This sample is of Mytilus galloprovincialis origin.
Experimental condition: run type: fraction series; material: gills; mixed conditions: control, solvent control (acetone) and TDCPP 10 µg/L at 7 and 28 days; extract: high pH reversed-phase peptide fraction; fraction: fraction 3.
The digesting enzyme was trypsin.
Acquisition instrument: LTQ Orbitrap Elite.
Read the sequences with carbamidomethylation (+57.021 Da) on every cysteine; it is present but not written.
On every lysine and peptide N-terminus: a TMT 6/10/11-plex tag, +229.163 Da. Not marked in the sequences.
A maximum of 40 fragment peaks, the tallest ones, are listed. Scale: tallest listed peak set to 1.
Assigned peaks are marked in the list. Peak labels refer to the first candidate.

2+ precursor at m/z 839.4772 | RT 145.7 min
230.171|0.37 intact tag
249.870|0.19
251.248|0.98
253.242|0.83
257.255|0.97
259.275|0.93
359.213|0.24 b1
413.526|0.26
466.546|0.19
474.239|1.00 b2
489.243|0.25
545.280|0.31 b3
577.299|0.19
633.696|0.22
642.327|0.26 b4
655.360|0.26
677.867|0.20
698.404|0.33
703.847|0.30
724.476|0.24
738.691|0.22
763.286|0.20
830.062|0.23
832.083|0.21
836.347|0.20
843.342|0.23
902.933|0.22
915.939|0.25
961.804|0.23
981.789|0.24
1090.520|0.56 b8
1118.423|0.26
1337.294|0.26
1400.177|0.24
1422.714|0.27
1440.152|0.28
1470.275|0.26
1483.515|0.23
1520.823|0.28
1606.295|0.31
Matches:
  EDAPVFSDVIK, probability 95%
Chemical formula: C71[13C]8H126N14[15N]2O23 | Cleavages seen: 5 of 10 | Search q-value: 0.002 | Precursor neutral mass: 1676.940 Da